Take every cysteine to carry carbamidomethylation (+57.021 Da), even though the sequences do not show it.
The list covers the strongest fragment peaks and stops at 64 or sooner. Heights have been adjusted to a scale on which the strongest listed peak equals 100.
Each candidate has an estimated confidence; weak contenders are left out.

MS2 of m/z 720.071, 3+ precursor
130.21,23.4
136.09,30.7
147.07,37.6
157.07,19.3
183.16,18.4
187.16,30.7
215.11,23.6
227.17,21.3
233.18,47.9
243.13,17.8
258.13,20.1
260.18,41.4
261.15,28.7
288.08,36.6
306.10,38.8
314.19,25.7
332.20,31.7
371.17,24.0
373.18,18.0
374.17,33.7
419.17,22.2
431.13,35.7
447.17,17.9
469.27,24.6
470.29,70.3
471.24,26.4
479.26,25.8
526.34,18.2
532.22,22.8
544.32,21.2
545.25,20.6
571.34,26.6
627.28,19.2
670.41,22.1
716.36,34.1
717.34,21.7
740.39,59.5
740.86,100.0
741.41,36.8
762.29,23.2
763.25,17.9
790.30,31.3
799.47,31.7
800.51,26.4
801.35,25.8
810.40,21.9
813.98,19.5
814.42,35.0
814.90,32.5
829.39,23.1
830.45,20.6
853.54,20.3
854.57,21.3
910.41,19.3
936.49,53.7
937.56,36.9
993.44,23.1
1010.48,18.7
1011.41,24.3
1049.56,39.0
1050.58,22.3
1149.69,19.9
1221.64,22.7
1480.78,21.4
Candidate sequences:
1. GTM[Oxidation]ILFPSFVLHEVTPIIK	confident
Mods: oxidation on M3 | Elemental formula: C103H164N22O26S | Calculated mass: 2157.1908 Da | Share of listed intensity explained: 41% | Bonds covered: 14 of 18 | Taxon: Trichodesmium erythraeum | Observed mass: 2157.191 Da
Marked peaks: 147.07 is y1 | 187.16 is y3++ | 243.13 is y2-NH3 | 260.18 is y2 | 288.08 is b3-H2O | 306.10 is b3 | 373.18 is y3 | 419.17 is b4 | 470.29 is y4 | 471.24 is y4 isotope | 532.22 is b5 | 571.34 is y5 | 670.41 is y6 | 740.86 is y13++ | 799.47 is y7 | 814.42 is y14++ | 936.49 is y8 | 937.56 is y8 isotope | 1010.48 is b9 | 1049.56 is y9 | 1050.58 is y9 isotope

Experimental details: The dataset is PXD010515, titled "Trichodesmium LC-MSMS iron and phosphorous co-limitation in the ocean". Species of origin: Trichodesmium erythraeum IMS101. Experimental condition: strain: IMS101. Digestion was done with trypsin. Which instrument? Orbitrap Fusion. MS2 resolution: low (0.5 m/z tolerance).